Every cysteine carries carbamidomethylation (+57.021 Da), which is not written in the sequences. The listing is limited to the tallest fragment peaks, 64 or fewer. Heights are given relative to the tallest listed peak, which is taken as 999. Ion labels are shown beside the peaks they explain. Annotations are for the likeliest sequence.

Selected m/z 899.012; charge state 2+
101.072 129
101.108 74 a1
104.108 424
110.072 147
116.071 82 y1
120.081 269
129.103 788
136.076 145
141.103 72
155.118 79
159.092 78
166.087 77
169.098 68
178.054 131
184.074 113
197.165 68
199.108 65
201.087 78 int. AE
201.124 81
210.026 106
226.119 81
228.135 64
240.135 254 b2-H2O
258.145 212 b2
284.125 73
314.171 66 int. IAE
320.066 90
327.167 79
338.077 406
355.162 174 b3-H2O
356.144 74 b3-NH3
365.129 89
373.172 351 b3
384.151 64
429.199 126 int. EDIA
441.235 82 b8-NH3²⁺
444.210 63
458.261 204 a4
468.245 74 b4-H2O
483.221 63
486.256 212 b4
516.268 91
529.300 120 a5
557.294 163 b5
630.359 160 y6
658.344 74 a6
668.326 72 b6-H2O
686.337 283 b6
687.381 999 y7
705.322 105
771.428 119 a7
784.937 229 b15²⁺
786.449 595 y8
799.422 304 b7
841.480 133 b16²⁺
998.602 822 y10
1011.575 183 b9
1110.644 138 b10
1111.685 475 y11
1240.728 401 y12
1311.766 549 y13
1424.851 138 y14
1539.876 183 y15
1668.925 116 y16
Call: KEDIAEIVLVGGSTRIP
Confidence in the match: 0.99
Chemical formula: C79H137N21O26
Monoisotopic mass: 1796.0044 Da
Matched intensity: 67%
Bond coverage: 12 of 16

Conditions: Sample species: Macrostomum lignano. Sample details: strain: DV1; material: tail tissue; extract: deglycosylated. The enzyme used for digestion was Lys-N. The peptide ions were fragmented by HCD; the mass spectrometer was Q Exactive.